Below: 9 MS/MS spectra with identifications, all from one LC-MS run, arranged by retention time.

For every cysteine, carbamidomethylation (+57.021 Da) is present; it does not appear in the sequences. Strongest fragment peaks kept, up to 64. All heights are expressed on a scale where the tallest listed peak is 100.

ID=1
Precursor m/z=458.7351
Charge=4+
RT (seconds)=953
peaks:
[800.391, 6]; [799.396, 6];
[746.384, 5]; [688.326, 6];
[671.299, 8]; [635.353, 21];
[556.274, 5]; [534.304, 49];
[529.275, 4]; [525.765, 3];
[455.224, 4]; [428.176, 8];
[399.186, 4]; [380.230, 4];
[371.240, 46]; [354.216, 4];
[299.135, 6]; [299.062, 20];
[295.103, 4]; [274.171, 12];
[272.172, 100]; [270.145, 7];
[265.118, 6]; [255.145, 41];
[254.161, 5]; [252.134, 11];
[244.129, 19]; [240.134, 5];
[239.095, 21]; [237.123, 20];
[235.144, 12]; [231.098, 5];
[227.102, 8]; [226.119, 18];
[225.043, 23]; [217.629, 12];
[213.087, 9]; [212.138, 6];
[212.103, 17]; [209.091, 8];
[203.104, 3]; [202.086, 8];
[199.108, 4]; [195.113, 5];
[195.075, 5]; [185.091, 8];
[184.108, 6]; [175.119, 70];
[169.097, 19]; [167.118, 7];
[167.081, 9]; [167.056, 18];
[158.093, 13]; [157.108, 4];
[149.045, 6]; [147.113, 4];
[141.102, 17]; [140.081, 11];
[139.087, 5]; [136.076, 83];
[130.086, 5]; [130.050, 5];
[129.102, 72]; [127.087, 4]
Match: KDPNSEKPATETYVPR
Confidence: 99%
Bond coverage: 9 of 15
Measured neutral mass: 1830.911 Da
Annotated peaks: 136.08 -> immonium Y; 141.10 -> int. PA-CO; 157.11 -> y1-H2O+; 158.09 -> y1-NH3+; 169.10 -> int. PA; 175.12 -> y1+; 184.11 -> int. PN-CO; 185.09 -> int. DP-CO; 203.10 -> int. TE-CO; 212.10 -> int. PN; 213.09 -> int. DP; 226.12 -> b2-H2O+; 227.10 -> b2-NH3+; 231.10 -> int. TE; 237.12 -> int. TY-CO; 244.13 -> b2+; 252.13 -> int. PAT-H2O; 254.16 -> y2-H2O+; 255.15 -> y2-NH3+; 265.12 -> int. TY; 270.15 -> int. PAT; 272.17 -> y2+; 299.14 -> int. PNS; 354.22 -> y3-NH3+; 371.24 -> y3+; 399.19 -> int. PATE; 428.18 -> int. PNSE; 455.22 -> b4+; 525.77 -> b10-H2O++; 534.30 -> y4+; 556.27 -> int. PNSEK; 635.35 -> y5+; 671.30 -> b6+; 799.40 -> b7+

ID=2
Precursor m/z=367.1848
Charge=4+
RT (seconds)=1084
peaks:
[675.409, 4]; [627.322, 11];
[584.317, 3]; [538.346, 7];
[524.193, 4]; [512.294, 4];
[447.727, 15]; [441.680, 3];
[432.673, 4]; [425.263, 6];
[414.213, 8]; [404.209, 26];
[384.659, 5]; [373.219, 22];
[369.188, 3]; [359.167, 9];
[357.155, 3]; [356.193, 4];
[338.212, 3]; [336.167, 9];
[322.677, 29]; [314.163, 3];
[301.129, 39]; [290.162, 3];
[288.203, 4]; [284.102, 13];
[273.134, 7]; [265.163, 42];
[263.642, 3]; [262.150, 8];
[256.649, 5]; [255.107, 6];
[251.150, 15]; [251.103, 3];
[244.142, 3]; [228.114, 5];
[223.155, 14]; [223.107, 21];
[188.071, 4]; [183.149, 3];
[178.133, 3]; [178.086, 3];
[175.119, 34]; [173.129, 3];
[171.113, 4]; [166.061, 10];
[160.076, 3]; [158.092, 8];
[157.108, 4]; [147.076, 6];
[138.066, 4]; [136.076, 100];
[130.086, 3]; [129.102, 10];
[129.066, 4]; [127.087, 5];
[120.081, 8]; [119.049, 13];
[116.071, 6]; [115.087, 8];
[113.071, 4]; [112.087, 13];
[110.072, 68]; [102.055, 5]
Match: YHLGTSYDRPTR
Confidence: 99%
Bond coverage: 8 of 11
Measured neutral mass: 1464.710 Da
Annotated peaks: 110.07 -> immonium H; 112.09 -> immonium R-NH3; 136.08 -> immonium Y; 157.11 -> y1-H2O+; 158.09 -> y1-NH3+; 171.11 -> int. LG; 175.12 -> y1+; 223.11 -> int. SY-CO; 223.16 -> int. HL-CO; 251.10 -> int. SY; 251.15 -> int. HL; 256.65 -> y4-NH3++; 265.16 -> y4++; 273.13 -> a2+; 301.13 -> b2+; 314.16 -> y5-NH3++; 322.68 -> y5++; 356.19 -> y3-NH3+; 369.19 -> int. DRP; 373.22 -> y3+; 404.21 -> y6++; 414.21 -> b3+; 447.73 -> y7++; 512.29 -> y4-NH3+; 627.32 -> y5-NH3+

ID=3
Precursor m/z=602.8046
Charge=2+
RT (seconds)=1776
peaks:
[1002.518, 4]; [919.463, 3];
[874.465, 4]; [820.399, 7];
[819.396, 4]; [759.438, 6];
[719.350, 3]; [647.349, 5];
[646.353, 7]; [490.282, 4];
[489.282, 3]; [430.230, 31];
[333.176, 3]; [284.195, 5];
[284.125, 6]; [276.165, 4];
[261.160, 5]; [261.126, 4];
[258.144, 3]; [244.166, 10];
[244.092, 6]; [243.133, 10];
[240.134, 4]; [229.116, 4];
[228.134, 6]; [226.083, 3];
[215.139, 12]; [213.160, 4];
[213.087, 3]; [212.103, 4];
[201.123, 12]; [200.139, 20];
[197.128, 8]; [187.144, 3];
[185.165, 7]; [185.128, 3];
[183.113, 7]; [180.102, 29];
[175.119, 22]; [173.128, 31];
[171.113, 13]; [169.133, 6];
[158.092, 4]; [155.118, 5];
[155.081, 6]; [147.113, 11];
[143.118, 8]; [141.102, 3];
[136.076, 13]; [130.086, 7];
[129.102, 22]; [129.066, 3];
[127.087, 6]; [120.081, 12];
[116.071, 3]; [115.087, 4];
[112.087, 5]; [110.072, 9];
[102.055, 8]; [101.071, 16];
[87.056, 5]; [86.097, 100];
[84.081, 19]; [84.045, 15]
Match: IM[+15.9949]GPNFVPGEK
Confidence: 90%
Bond coverage: 4 of 10
Measured neutral mass: 1203.595 Da
Annotated peaks: 84.05 -> immonium E-H2O; 84.08 -> immonium K-NH3; 86.10 -> immonium L/I; 87.06 -> immonium N; 102.06 -> immonium E; 120.08 -> immonium F; 129.10 -> y1-H2O+; 130.09 -> y1-NH3+; 147.11 -> y1+; 197.13 -> b2-CH4SO+; 258.14 -> y2-H2O+; 261.13 -> b2+; 284.13 -> int. PGE; 333.18 -> y3+; 430.23 -> y4+

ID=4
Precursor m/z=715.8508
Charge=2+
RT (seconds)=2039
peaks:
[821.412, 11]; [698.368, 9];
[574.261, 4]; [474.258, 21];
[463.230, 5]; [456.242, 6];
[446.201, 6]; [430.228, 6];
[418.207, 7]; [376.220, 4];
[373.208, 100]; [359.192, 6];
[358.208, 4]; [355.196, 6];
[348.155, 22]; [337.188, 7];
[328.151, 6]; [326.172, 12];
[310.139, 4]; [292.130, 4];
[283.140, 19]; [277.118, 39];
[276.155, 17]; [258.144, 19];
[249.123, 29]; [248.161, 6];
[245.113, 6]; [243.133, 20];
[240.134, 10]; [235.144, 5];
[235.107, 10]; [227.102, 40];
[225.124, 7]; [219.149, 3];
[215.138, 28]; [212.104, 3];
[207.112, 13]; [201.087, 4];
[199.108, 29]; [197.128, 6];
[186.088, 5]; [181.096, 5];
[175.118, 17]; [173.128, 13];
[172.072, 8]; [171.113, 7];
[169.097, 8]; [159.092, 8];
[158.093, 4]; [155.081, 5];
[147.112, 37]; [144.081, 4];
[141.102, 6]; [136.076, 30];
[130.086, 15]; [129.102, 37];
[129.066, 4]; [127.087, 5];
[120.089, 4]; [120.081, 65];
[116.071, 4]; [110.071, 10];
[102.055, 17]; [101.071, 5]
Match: FEAYVPANYQTK
Confidence: 99%
Bond coverage: 6 of 11
Measured neutral mass: 1429.687 Da
Annotated peaks: 101.07 -> immonium Q; 102.06 -> immonium E; 120.08 -> immonium F; 129.10 -> y1-H2O+; 130.09 -> y1-NH3+; 136.08 -> immonium Y; 147.11 -> y1+; 248.16 -> y2+; 249.12 -> a2+; 277.12 -> b2+; 283.14 -> int. PAN; 348.16 -> b3+; 358.21 -> y3-H2O+; 359.19 -> y3-NH3+; 376.22 -> y3+; 446.20 -> int. PANY; 574.26 -> int. PANYQ; 821.41 -> y7+

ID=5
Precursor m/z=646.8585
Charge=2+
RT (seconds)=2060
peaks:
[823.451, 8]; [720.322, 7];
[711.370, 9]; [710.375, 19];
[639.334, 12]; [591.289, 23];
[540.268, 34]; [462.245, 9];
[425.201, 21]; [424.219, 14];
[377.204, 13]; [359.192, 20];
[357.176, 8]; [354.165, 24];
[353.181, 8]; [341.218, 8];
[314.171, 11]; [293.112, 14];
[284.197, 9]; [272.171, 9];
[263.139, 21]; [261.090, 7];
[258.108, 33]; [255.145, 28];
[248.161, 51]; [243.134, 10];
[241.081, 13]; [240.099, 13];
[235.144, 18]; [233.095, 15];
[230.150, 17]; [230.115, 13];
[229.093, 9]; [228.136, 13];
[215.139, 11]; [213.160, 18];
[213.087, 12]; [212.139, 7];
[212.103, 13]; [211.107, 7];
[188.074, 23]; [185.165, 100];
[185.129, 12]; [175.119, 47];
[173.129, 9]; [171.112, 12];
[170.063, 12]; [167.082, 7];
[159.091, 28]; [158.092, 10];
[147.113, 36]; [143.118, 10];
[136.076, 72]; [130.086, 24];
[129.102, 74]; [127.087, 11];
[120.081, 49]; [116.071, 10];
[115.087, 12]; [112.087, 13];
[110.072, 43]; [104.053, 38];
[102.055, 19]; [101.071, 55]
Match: LVQEIAVYETK
Confidence: 99%
Bond coverage: 9 of 10
Measured neutral mass: 1291.702 Da
Annotated peaks: 101.07 -> immonium Q; 102.06 -> immonium E; 129.10 -> y1-H2O+; 130.09 -> y1-NH3+; 136.08 -> immonium Y; 147.11 -> y1+; 185.17 -> a2+; 213.16 -> b2+; 230.15 -> y2-H2O+; 248.16 -> y2+; 284.20 -> int. IAV; 314.17 -> int. EIA; 341.22 -> b3+; 357.18 -> int. VQE; 359.19 -> y3-H2O+; 377.20 -> y3+; 540.27 -> y4+; 639.33 -> y5+; 710.38 -> y6+; 823.45 -> y7+

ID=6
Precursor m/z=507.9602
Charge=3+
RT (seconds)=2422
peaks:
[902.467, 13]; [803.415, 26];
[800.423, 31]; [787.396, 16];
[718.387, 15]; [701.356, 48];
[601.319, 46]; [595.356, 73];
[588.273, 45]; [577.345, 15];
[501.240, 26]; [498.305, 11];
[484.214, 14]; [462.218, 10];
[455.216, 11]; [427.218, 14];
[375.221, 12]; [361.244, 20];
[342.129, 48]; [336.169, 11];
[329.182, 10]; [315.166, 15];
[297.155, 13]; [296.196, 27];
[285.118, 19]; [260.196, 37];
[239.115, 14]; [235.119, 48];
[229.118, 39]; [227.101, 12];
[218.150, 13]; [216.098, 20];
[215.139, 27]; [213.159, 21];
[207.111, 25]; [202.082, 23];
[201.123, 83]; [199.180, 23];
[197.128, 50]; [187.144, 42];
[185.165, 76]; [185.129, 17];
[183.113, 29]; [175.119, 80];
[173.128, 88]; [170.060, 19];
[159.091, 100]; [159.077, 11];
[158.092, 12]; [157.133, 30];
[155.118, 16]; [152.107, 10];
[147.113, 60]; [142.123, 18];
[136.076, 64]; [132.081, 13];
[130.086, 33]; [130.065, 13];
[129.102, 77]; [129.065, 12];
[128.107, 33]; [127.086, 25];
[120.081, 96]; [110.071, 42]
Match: VTNSIALLDPHTLK
Confidence: 99%
Bond coverage: 7 of 13
Measured neutral mass: 1520.859 Da
Annotated peaks: 110.07 -> immonium H; 129.10 -> y1-H2O+; 130.09 -> y1-NH3+; 147.11 -> y1+; 173.13 -> a2+; 183.11 -> b2-H2O+; 201.12 -> b2+; 260.20 -> y2+; 297.16 -> b3-H2O+; 315.17 -> b3+; 336.17 -> int. PHT; 361.24 -> y3+; 498.31 -> y4+; 577.35 -> y5-H2O+; 595.36 -> y5+

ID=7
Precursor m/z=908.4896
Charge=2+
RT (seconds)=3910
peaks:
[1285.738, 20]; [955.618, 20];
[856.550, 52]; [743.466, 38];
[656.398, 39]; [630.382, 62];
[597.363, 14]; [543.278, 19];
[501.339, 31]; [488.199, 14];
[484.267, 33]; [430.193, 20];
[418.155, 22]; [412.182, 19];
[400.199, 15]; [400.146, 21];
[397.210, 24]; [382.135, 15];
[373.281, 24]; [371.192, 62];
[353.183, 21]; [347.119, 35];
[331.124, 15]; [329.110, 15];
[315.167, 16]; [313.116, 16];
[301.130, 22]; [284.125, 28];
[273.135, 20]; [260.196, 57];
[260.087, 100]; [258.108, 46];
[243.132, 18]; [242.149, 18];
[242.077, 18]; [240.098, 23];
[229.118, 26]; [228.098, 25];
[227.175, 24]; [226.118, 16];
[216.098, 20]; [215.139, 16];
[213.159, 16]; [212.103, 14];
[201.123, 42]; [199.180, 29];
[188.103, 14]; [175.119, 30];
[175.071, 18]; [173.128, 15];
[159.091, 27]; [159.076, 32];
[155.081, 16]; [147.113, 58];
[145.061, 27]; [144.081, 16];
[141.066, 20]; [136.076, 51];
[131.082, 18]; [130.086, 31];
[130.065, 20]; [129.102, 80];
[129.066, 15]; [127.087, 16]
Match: ASSGDLDNTVLIEQILK
Confidence: 99%
Bond coverage: 11 of 16
Measured neutral mass: 1814.965 Da
Annotated peaks: 129.10 -> y1-H2O+; 130.09 -> y1-NH3+; 131.08 -> a2+; 141.07 -> b2-H2O+; 147.11 -> y1+; 159.08 -> b2+; 228.10 -> b3-H2O+; 242.08 -> int. SGD-H2O; 260.09 -> int. SGD; 260.20 -> y2+; 313.12 -> int. DNT-H2O; 315.17 -> int. NTV; 331.12 -> int. DNT; 347.12 -> int. SSGD; 353.18 -> int. IEQ-H2O; 371.19 -> int. IEQ; 373.28 -> y3+; 400.15 -> b5-H2O+; 418.16 -> b5+; 430.19 -> int. DNTV; 501.34 -> y4+; 630.38 -> y5+; 743.47 -> y6+; 856.55 -> y7+; 955.62 -> y8+; 1285.74 -> y11+

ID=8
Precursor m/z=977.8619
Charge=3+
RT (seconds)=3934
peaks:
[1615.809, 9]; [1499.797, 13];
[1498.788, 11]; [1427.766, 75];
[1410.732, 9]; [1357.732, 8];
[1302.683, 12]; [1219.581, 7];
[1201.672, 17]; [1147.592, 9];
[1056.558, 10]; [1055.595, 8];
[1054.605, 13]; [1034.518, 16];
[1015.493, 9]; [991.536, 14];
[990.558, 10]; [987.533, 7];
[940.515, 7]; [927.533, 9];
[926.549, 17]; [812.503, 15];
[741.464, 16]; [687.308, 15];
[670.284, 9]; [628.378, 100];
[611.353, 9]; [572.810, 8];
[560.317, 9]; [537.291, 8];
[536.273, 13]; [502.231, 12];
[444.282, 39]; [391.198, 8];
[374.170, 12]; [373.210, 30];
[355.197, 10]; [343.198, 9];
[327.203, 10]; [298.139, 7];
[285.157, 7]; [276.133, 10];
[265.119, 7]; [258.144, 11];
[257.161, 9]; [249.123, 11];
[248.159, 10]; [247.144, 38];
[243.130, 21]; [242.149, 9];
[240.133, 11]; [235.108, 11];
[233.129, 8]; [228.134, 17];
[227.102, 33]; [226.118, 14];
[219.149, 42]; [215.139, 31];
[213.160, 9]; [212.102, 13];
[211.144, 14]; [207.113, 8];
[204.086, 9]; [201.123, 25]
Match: VFAGGKPVSFTAASLAPEFQNAIPSGLVR
Confidence: 90%
Bond coverage: 11 of 28
Measured neutral mass: 2930.564 Da
Annotated peaks: 201.12 -> int. SL; 207.11 -> int. SF-CO; 211.14 -> int. IP; 213.16 -> int. LV; 219.15 -> a2+; 227.10 -> int. PE; 235.11 -> int. SF; 240.13 -> int. SGL-H2O; 247.14 -> b2+; 249.12 -> int. FT; 257.16 -> y2-NH3+; 258.14 -> int. SGL; 276.13 -> int. FQ; 298.14 -> int. APE; 343.20 -> int. AASL; 355.20 -> int. IPSG; 374.17 -> int. PEF; 391.20 -> int. FTAA; 502.23 -> int. PEFQ; 537.29 -> b11-H2O++; 560.32 -> b6+; 572.81 -> b12-H2O++; 611.35 -> y6-NH3+; 628.38 -> y6+; 687.31 -> int. PEFQNA; 741.46 -> y7+; 812.50 -> y8+; 926.55 -> y9+; 990.56 -> b10+; 1054.61 -> y10+; 1201.67 -> y11+; 1302.68 -> b14-H2O+; 1410.73 -> y13-NH3+; 1427.77 -> y13+; 1498.79 -> y14+; 1499.80 -> y14+ isotope

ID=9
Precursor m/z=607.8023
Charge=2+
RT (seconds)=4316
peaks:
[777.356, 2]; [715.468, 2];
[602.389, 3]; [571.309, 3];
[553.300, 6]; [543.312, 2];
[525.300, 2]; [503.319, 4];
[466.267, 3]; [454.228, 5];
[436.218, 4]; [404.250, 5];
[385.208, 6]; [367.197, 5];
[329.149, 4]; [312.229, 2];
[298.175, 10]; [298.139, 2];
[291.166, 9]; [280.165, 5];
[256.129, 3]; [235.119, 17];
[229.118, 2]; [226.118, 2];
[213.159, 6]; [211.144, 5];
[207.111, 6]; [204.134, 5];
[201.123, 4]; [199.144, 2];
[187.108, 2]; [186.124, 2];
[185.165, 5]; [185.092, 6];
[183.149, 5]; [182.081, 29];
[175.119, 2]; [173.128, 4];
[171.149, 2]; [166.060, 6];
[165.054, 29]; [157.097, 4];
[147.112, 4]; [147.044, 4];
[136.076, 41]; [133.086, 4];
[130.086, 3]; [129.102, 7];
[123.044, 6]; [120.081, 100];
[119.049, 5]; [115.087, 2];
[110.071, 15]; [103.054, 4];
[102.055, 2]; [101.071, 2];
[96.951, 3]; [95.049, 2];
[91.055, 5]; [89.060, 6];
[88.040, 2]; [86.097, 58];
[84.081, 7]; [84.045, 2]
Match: SPLSSVLDSFY
Confidence: 99%
Bond coverage: 6 of 10
Measured neutral mass: 1213.590 Da
Annotated peaks: 86.10 -> immonium L/I; 88.04 -> immonium D; 120.08 -> immonium F; 136.08 -> immonium Y; 157.10 -> a2+; 173.13 -> int. LS-CO; 182.08 -> y1+; 183.15 -> int. PL-CO; 185.09 -> b2+; 185.17 -> int. VL-CO; 187.11 -> int. SV; 201.12 -> int. LS; 211.14 -> int. PL; 213.16 -> int. VL; 229.12 -> int. LD; 280.17 -> b3-H2O+; 298.18 -> b3+; 329.15 -> y2+; 367.20 -> b4-H2O+; 385.21 -> b4+; 454.23 -> b5-H2O+; 543.31 -> a6+; 553.30 -> b6-H2O+; 571.31 -> b6+

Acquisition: The proteins had been digested by trypsin. The technique used to fragment the peptides was HCD.